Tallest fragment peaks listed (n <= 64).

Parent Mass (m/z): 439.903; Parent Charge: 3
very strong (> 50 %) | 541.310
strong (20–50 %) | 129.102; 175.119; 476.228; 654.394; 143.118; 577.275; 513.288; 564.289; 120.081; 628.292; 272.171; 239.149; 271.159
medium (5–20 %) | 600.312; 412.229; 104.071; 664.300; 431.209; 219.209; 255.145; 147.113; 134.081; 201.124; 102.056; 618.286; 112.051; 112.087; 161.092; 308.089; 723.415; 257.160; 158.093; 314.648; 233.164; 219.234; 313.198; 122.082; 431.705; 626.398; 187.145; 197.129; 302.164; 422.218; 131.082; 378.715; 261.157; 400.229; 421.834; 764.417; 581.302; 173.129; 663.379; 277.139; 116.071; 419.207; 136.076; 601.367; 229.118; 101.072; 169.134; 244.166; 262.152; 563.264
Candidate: [+57.0215]-VRVELSTGM[+15.9949]PR (prob. 0.85)
Mods: carbamidomethylation on the N-terminus and oxidation on M9
Chemical formula: C54H96N18O18S
Intensity explained: 54%
Cleavages seen: 9 of 10
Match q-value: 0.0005
From protein: Serine/arginine-rich splicing factor 7 (SRSF7, Q16629)
Residues: 77-87
Protein's organism: Homo sapiens
Precursor neutral mass: 1316.687 Da
Labelled peaks: 102.056 imm. E, 112.087 imm. R-NH3, 129.102 a1, 158.093 y1-NH3, 173.129 internal LS-CO, 175.119 y1, 201.124 internal LS, 229.118 internal VE, 255.145 y2-NH3, 262.152 b4-H2O++, 271.159 b4++, 272.171 y2, 313.198 b2, 412.229 y4-CH4SO, 419.207 y3, 476.228 y4, 541.310 b4, 577.275 y5, 581.302 y10++, 600.312 y6-CH4SO, 626.398 a5, 654.394 b5, 664.300 y6, 723.415 b6-H2O

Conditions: Derived from Homo sapiens. Recorded for this sample: material: CD4+ T helper cells (TH0 culture); treatment: UV crosslinking; extract: oligo-dT RNA interactome capture eluate, RNase treated. Enzymatic digestion was performed using trypsin. The fragmentation method was HCD, and the measurements were made on Q Exactive HF.